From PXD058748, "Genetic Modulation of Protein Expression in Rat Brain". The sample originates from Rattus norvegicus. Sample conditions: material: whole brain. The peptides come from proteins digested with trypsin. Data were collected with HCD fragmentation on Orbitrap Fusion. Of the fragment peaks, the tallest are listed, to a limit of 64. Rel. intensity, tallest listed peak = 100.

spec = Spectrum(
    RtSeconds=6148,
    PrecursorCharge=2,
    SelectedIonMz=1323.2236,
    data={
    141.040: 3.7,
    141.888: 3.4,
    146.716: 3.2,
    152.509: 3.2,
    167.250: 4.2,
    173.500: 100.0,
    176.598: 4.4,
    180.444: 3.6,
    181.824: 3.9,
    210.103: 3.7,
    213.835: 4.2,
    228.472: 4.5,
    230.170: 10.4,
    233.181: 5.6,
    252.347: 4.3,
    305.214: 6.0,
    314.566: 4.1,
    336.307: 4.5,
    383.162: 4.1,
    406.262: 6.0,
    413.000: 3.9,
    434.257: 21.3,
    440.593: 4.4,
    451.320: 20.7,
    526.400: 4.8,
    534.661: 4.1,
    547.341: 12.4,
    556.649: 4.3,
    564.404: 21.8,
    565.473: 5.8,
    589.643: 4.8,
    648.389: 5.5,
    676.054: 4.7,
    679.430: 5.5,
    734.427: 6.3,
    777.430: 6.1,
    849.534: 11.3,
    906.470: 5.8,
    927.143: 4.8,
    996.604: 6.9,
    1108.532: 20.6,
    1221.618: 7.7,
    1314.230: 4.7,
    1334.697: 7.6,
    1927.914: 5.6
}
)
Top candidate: [+304.2071]-ELTEESDLLSDIFGLDLK[+304.2071] [99%]
Molecular formula: C106[13C]14H195N21[15N]4O40 | Calculated mass: 2644.4344 Da | Mass error: -0.7 ppm | Bond coverage: 13 of 17 | Order taken from the database: S6-D7, S10-I12, G14-L15
Matched peaks:
305.214  intact tag
406.262  a1
434.257  b1
451.320  y1
547.341  b2
564.404  y2
648.389  b3
679.430  y3
777.430  b4
849.534  y5
906.470  b5
996.604  y6
1108.532  b7
1221.618  b8
1314.230  parent-H2O²⁺
1334.697  b9